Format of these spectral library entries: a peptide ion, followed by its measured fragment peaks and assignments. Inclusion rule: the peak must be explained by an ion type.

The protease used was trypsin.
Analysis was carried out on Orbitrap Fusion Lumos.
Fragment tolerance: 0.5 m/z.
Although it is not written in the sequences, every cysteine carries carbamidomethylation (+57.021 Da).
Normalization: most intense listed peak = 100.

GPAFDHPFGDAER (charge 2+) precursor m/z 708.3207
175.18 / 5 (y1);
226.19 / 6 (b3);
375.33 / 13 (y3);
464.92 / 11 (y8++);
488.32 / 7 (b5);
547.31 / 5 (y5);
595.78 / 13 (y10++);
597.36 / 14 (a6);
607.32 / 5 (b6-H2O);
625.36 / 26 (b6);
631.52 / 8 (y11++);
680.01 / 10 (y12++);
694.41 / 10 (y6);
699.67 / 24 (precursor-H2O++);
791.41 / 100 (y7);
928.48 / 37 (y8);
1041.49 / 11 (b10);
1043.47 / 22 (y9);
1112.51 / 7 (b11);
1190.56 / 13 (y10);
1241.61 / 7 (b12);
1261.59 / 14 (y11)
Est. probability: 99%